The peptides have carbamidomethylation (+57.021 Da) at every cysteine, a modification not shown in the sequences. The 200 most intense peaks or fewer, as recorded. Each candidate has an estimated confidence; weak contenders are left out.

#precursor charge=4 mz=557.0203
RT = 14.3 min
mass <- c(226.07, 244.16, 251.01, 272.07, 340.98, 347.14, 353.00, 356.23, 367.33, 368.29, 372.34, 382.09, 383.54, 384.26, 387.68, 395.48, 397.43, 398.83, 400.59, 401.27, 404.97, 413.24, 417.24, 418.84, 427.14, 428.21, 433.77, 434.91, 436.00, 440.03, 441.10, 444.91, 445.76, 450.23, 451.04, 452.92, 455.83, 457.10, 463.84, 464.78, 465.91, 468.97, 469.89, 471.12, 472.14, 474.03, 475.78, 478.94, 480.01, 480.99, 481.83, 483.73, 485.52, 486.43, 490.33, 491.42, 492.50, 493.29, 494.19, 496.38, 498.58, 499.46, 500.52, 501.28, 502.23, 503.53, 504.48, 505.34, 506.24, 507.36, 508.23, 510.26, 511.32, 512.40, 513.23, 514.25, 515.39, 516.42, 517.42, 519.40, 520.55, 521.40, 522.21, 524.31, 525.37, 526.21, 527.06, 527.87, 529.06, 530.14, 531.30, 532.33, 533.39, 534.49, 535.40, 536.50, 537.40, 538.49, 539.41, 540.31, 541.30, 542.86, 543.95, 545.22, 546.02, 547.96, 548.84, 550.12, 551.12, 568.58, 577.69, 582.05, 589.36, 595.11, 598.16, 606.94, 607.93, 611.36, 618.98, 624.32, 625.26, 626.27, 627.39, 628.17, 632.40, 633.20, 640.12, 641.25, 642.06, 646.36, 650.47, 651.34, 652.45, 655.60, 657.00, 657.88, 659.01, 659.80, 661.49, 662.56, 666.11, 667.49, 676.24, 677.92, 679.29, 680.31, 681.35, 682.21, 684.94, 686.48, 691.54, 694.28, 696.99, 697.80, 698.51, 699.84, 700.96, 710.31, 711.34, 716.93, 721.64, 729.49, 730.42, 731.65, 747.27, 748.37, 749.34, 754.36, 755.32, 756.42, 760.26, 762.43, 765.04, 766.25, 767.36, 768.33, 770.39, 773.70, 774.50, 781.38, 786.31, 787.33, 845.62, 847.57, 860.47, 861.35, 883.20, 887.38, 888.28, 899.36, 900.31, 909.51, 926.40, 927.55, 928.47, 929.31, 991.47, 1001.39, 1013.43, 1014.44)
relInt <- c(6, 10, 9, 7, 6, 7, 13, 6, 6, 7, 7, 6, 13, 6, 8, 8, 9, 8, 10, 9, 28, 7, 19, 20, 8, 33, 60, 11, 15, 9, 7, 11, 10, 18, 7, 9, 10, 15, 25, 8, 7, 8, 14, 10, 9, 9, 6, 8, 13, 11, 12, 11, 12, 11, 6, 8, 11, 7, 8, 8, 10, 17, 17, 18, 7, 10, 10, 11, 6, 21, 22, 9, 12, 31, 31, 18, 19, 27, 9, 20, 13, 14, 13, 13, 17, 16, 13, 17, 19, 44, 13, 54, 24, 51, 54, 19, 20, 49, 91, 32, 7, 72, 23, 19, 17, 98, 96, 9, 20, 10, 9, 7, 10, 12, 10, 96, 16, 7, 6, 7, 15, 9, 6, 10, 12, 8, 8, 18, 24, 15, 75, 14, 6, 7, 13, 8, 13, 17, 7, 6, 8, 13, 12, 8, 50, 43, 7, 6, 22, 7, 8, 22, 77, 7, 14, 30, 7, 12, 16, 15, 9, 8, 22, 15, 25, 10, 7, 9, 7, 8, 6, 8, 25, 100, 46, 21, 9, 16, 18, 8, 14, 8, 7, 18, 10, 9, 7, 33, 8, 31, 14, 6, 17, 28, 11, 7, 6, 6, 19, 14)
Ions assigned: y2 = 244.16; y3 = 372.34; y4 = 532.33; y4+i = 533.39; b4 = 535.40; b4+i = 536.50; b9(2+) = 542.86; b10(2+) = 606.94; b11(2+) = 650.47; y5 = 679.29; y17(3+) = 696.99; y12(2+) = 716.93; b12(2+) = 730.42; y6 = 766.25; y6+i = 767.36; y13(2+) = 781.38; b14(2+) = 847.57; y7 = 926.40; b15(2+) = 927.55; y8 = 1013.43; y8+i = 1014.44
Assignment: HIRKEEGSFQSCSFCKPK [secure, 99%]
Modifications: only the fixed ones
Share of listed intensity explained: 24%
Cleavages seen: 12 of 17
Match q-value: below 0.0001
Protein: Gremlin-1 (Grem1, O70326)
Species: Mus musculus
Observed mass: 2224.052 Da
Order not fixed by the main ion series: I2-K4, G7-F9, P17-K18

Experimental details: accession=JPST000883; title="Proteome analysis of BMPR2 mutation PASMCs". The sample derives from Mus musculus. The sample: material: pulmonary artery smooth muscle cells; treatment: hypoxia. The proteins had been digested by trypsin. Data were collected on Orbitrap Fusion ETD. Low-resolution MS/MS; allow 0.5 m/z on fragment masses.